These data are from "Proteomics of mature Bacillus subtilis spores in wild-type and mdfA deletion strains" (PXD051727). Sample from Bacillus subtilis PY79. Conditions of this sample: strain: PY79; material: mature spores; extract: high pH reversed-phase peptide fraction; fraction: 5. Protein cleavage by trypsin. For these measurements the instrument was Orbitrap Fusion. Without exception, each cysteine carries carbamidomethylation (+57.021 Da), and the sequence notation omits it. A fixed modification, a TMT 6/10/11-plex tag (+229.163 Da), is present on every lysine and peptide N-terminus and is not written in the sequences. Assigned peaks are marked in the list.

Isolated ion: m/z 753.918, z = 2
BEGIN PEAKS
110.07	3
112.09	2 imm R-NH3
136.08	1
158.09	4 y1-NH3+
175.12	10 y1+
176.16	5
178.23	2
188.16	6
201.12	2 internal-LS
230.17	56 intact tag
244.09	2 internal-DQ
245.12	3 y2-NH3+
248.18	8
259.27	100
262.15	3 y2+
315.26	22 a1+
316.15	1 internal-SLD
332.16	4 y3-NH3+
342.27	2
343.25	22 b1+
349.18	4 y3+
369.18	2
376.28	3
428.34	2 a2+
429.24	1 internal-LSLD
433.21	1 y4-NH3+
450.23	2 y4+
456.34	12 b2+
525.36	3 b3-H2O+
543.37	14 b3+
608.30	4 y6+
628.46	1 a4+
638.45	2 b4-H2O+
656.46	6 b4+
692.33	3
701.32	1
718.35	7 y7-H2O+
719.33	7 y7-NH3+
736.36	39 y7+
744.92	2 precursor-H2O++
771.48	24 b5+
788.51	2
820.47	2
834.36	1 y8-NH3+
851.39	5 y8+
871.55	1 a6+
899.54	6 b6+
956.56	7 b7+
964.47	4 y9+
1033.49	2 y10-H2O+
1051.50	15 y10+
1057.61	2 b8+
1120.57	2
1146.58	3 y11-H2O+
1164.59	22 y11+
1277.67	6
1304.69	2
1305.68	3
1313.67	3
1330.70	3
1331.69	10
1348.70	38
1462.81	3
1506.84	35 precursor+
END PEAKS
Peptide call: ILSLDQGTTSSR
Estimated confidence: almost certain
Next best: none in contention
Modifications: only the fixed ones; Matched intensity: 64%; Backbone bonds with an ion: 11 of 11; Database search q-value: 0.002; Protein match: Glycerol kinase (glpK, P18157); Taxon: Bacillus subtilis; Neutral mass: 1505.821 Da; Specificity: one end was not made by the enzyme